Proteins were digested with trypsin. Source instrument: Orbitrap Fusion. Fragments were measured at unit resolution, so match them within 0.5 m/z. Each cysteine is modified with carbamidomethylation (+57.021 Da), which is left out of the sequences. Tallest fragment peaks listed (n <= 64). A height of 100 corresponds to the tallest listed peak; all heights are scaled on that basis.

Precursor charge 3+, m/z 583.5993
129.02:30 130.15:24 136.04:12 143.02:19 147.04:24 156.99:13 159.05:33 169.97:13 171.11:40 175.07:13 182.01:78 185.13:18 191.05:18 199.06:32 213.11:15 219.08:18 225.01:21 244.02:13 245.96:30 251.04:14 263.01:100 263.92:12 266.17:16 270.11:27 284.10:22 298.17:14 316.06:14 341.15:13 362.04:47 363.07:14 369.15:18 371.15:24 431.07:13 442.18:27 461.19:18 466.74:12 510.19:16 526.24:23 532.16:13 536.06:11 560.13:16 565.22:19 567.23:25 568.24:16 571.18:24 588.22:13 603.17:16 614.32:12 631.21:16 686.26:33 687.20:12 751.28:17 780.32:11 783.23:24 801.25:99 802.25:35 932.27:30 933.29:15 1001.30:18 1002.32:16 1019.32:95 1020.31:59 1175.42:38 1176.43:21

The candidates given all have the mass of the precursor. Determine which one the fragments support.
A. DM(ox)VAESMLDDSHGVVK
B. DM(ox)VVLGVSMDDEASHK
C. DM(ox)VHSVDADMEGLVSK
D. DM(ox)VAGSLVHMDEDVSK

Option: B; peptide: DM(ox)VVLGVSMDDEASHK. Matched ions (b and y): 8 for A, 19 for B, 4 for C and 5 for D.

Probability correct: 0.99
Marked peaks: y1-18 129.02, y1 147.04, b2 263.01, y2 284.10, b3 362.04, b3 13C 363.07, y3 371.15, y4 442.18, b4 461.19, y8(2+) 466.74, y9(2+) 510.19, b10(2+) 532.16, y10(2+) 560.13, y5 571.18, y11(2+) 588.22, b6 631.21, y6 686.26, y6 13C 687.20, y7-18 783.23, y7 801.25, y7 13C 802.25, y8 932.27, y8 13C 933.29, y9-18 1001.30, y9 1019.32, y9 13C 1020.31, y11 1175.42, y11 13C 1176.43